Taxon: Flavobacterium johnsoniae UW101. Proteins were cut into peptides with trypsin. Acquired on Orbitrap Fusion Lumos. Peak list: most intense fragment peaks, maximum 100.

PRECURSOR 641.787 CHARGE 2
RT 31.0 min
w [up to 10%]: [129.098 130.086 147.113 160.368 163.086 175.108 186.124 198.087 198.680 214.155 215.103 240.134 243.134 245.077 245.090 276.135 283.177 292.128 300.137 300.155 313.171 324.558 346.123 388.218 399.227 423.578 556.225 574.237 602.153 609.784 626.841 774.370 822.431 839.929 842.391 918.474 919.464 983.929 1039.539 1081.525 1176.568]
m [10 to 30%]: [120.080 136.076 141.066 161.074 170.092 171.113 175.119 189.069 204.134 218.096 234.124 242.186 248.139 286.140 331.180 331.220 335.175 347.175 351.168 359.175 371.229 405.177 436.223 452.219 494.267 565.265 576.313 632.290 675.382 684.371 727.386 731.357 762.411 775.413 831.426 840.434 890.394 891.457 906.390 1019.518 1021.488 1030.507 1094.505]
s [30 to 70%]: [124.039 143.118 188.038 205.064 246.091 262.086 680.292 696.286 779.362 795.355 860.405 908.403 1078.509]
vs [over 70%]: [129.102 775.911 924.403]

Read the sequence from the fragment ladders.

Precursor (2+) at m/z 641.787: neutral mass 1281.559 Da.

Beginning at water plus a proton (19.018), read the y ions from the C-terminus:
y1 147.113: +128.095 = K
y2 204.134: +57.021 = G
y3 335.175: +131.041 = M
y4 436.223: +101.048 = T
y5 565.265: +129.042 = E
y6 680.292: +115.027 = D
y7 779.362: +99.070 = V
y8 908.403: +129.041 = E
y9 1021.488: +113.085 = L/I
y10 1078.509: +57.021 = G
Spacing between the final y ion and MH+: 204.06 = a gap that fits G + M(+15.99) (order open)

b-ion series, N-terminus onward, starting at 1.007 (a proton):
b2 205.064: +204.057 = a gap that fits G + M(+15.99) (order open)
b3 262.086: +57.022 = G

The steps fix [gap 204.057]GLEVDETMGK, where a mass stands for residues that they leave open. L is written for L/I.

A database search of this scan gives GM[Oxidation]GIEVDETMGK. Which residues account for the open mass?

Gap 204.057 -> GM[Oxidation] (204.057)
Peptide mass: 1281.558 Da (calculated).

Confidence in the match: high
Peak annotations: 129.102 is y1-H2O, 130.086 is y1-NH3, 141.066 is b2-CH4SO, 147.113 is y1, 186.124 is y2-H2O, 198.087 is b3-CH4SO, 204.134 is y2, 205.064 is b2, 262.086 is b3, 300.155 is internal GIE, 335.175 is y3, 346.123 is internal DET, 399.227 is internal GIEV, 436.223 is y4, 565.265 is y5, 609.784 is p-CH4SO 2+, 680.292 is y6, 779.362 is y7, 890.394 is y8-H2O, 908.403 is y8, 1021.488 is y9, 1078.509 is y10